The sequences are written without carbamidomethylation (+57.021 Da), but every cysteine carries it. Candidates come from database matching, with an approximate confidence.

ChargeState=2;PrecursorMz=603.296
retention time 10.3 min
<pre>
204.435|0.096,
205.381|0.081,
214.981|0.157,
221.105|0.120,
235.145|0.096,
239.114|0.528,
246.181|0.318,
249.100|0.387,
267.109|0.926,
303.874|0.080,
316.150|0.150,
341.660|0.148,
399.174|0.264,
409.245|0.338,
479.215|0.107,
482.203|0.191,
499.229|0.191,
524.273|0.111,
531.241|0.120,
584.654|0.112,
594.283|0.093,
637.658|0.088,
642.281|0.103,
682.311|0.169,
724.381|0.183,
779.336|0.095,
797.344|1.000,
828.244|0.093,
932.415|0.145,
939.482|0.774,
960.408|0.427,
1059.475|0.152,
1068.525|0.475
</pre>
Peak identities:
m/z 246.181: y2
m/z 409.245: y3
m/z 524.273: y4
m/z 724.381: y5
m/z 939.482: y7
m/z 1068.525: y8
m/z 267.109: b2
m/z 482.203: b4
m/z 682.311: b5
m/z 341.660: b5 2+
m/z 797.344: b6
m/z 399.174: b6 2+
m/z 960.408: b7
m/z 1059.475: b8
m/z 249.100: b2-H2O
m/z 779.336: b6-H2O
m/z 239.114: a2
m/z 932.415: a7
m/z 594.283: p-H2O 2+
m/z 316.150: int. K[Lactyl]D
m/z 479.215: int. K[Lactyl]DY
m/z 531.241: int. SQK[Lactyl]D
Best hit: HESQK[Lactyl]DYVK
Conf.: 0.90
Theoretical neutral mass: 1204.5724 Da
Matched intensity: 85%
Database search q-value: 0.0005
Protein: Src substrate cortactin (CTTN, Q14247)
Location: 222-230
Taxon: Homo sapiens
Measured neutral mass: 1204.577 Da
Order not fixed by the main ion series: S3-Q4

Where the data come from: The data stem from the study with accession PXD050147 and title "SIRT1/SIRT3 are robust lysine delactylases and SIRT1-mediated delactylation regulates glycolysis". The biological source of the sample is Homo sapiens. Sample details: strain: HepG2; material: cells; health: hepatoblastoma; genotype: wild type; extract: lysine lactylation peptide enrichment (pan anti-Kla). Enzyme used for proteolysis: trypsin. Recorded with HCD fragmentation (instrument: Q Exactive HF).